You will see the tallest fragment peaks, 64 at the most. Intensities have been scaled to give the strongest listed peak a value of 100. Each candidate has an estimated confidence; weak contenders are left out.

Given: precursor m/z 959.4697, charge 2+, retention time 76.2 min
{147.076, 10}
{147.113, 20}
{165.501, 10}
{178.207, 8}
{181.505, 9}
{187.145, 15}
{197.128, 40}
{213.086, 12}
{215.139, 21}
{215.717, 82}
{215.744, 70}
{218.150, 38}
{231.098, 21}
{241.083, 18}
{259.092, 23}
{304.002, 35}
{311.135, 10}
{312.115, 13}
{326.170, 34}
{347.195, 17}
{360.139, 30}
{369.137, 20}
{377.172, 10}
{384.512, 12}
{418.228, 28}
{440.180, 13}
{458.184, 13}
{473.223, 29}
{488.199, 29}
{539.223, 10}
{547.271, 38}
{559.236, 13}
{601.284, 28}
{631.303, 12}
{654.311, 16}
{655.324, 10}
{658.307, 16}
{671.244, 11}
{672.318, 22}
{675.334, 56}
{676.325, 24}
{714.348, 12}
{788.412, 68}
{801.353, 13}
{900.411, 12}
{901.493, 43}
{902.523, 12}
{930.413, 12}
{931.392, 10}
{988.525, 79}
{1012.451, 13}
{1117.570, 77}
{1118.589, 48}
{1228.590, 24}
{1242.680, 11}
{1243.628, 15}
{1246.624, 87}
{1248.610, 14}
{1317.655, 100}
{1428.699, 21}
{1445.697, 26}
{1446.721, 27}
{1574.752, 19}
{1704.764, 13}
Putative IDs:
1. ITEEQAEESLLQEAEAK, confident
Mods: none; Formula: C80H132N20O34; Calculated monoisotopic mass: 1916.9215 Da; Intensity explained: 67%; Organism: Bos taurus; Order not fixed by the main ion series: I1-T2
Interpreted peaks:
y1: 147.113
a2: 187.145
b2-H2O: 197.128
internal TE-H2O: 213.086
b2: 215.139
y2: 218.150
internal TE: 231.098
internal EE-H2O: 241.083
internal EE: 259.092
b3-H2O: 326.170
y3: 347.195
internal TEE: 360.139
y4: 418.228
b4: 473.223
internal TEEQ: 488.199
y5: 547.271
b5: 601.284
b6-H2O: 654.311
y6-NH3: 658.307
b6: 672.318
y6: 675.334
y13-H2O++: 714.348
y7: 788.412
b7: 801.353
y8: 901.493
b8: 930.413
y9: 988.525
y10: 1117.570
y11-H2O: 1228.590
y11: 1246.624
y12: 1317.655
y13-NH3: 1428.699
y13: 1445.697
y14: 1574.752

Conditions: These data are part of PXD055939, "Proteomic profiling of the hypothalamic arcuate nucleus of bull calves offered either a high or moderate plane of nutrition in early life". The biological source of the sample is Bos taurus. Sample details: material: hypothalamic arcuate nucleus. Peptides were generated by digestion with trypsin. Run on Q Exactive HF, fragmented with HCD.